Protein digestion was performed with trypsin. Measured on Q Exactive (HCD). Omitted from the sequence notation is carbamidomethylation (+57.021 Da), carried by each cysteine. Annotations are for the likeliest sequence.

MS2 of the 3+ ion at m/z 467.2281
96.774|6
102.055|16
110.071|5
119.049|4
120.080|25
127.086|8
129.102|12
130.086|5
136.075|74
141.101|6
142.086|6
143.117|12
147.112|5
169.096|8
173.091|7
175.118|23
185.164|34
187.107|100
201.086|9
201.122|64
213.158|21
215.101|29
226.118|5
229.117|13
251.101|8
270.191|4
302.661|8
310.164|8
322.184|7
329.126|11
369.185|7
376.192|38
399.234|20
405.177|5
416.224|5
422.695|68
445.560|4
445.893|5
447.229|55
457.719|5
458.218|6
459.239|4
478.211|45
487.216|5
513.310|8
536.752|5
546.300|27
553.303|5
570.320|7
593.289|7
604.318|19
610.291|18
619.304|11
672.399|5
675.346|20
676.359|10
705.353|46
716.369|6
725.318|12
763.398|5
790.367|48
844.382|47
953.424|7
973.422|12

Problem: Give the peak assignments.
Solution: 175.118 -> y1, 322.184 -> y2, 459.239 -> y3, 844.382 -> y6, 422.695 -> y6 2+, 973.422 -> y7, 487.216 -> y7 2+, 536.752 -> y8 2+, 593.289 -> y9 2+, 215.101 -> b2, 478.211 -> y7-H2O 2+, 763.398 -> b7-H2O, 187.107 -> a2, 102.055 -> immonium E, 110.071 -> immonium H, 120.080 -> immonium F

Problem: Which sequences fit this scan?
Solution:
- DVLVEPQCHFR (0.99)